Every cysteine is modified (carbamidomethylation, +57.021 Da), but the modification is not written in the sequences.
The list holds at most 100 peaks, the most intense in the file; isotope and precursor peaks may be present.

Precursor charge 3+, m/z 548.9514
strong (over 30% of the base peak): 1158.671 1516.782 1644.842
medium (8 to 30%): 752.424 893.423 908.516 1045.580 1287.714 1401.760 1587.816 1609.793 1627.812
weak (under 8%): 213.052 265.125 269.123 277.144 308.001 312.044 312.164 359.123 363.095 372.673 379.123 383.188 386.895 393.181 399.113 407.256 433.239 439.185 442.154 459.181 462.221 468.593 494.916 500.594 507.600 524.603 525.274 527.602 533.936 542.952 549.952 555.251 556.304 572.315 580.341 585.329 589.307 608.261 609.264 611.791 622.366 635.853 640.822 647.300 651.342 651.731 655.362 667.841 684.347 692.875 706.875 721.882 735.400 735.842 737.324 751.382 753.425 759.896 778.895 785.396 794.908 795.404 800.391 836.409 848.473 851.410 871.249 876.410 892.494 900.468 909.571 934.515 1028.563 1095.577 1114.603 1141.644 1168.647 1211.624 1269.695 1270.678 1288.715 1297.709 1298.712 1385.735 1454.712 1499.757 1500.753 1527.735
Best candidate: GADNELHRPVMIHR, firm
Chemical formula: C69H113N25O20S; Theoretical neutral mass: 1643.8314 Da; Share of listed intensity explained: 73%; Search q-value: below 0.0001; Order not fixed by the main ion series: P9-V10, M11-R14
Annotated peaks: 1644.84 (precursor), 1516.78 (y12), 1158.67 (y9), 1045.58 (y8), 1401.76 (y11), 752.42 (y6), 908.52 (y7), 1287.71 (y10), 1587.82 (y13), 893.42 (b8), 1499.76 (y12-NH3), 556.30 (y4), 1269.70 (y10-H2O), 737.32 (b7), 735.40 (y6-NH3), 1288.72 (y10 isotope), 542.95 (precursor-H2O^3), 1270.68 (y10-NH3), 1500.75 (y12-NH3 isotope), 1141.64 (y9-NH3), 359.12 (int(DNE)), 753.43 (y6 isotope), 692.88 (y11-NH3^2), 635.85 (y10-NH3^2), 1028.56 (y8-NH3)

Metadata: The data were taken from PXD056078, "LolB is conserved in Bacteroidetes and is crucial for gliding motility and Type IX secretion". The origin of the sample is Flavobacterium johnsoniae. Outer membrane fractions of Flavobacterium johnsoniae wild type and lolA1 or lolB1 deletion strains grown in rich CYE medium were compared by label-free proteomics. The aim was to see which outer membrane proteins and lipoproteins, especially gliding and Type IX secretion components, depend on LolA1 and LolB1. Digestion was done with trypsin. Note that the instrument was timsTOF Pro.